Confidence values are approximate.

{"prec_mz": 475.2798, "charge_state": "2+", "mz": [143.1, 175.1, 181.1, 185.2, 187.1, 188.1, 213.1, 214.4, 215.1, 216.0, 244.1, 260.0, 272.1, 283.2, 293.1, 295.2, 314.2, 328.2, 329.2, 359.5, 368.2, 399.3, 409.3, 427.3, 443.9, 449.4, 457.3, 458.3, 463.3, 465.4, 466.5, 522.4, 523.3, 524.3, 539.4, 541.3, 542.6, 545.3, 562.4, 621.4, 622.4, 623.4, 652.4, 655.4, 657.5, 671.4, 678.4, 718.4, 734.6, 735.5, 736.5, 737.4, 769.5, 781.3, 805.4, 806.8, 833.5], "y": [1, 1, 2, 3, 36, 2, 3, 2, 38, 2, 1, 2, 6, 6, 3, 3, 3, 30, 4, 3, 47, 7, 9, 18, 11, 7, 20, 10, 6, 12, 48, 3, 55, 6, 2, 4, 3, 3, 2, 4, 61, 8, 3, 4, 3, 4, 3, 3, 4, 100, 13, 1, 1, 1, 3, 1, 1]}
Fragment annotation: 181.1 = y1 +R(+6.02), 295.2 = y2 +N, 409.3 = y3 +N, 523.3 = y4 +N, 622.4 = y5 +V, 735.5 = y6 +L, 368.2 = y6(2+), 215.1 = b2 +TL, 328.2 = b3 +L, 427.3 = b4 +V, 541.3 = b5 +N, 655.4 = b6 +N, 769.5 = b7 +N, 718.4 = y6-17, 187.1 = a2, 399.3 = a4, 466.5 = p-18(2+), 623.4 = y5+i, 736.5 = y6+i
Possible sequences: {"TLLVNNNR(+6.02)": 0.99}
Molecular formula: C33[13C]6H70N14O13 | Cleavages seen: 6 of 7 | Organism: Homo sapiens | Precursor neutral mass: 948.545 Da | Order not shown by the fragments: T1-L2

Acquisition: Taxon: Homo sapiens. Digested with trypsin. Source instrument: LTQ Orbitrap Elite. Expect fragment mass errors of up to 0.5 m/z.